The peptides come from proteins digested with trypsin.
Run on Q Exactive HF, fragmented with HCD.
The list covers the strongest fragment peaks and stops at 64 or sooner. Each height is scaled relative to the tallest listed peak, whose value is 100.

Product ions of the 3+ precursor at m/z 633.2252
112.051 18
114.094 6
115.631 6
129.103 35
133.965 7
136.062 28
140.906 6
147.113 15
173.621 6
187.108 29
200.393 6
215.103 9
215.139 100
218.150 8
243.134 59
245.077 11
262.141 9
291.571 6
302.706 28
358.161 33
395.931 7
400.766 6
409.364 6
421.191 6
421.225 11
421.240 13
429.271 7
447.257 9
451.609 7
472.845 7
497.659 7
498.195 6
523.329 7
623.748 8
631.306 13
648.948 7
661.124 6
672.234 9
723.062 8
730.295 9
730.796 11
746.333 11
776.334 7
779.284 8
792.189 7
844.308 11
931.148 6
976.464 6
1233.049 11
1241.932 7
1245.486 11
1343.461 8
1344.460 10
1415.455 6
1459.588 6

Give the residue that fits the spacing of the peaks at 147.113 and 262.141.
The residue matching the gap of 115.028 is aspartate (D), residue mass 115.027.

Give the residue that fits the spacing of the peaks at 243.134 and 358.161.
Measured gap 115.027 versus residue mass 115.027: a match to aspartate (D).

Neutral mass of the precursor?
1896.654 Da = 3 × (m/z − 1.00728).

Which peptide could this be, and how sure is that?
IEDVGS[Phospho]DEEDDS[Phospho]GKDK (99%)

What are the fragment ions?
129.10 y1-H2O
147.11 y1
187.11 y3-NH3^2
215.10 internal DV
215.14 a2
243.13 b2
245.08 internal ED
262.14 y2
358.16 b3
447.26 y4
631.31 y6-H3PO4
672.23 y12-H3PO4^2
746.33 y7-H3PO4
779.28 y14-H3PO4^2
844.31 y7
1343.46 y12-H3PO4
1344.46 y12-H3PO4 isotope

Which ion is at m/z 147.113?
The identity of the m/z 147.113 peak is y1: the last residue (K), charge 1+.

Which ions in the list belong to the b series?
b2 and b3.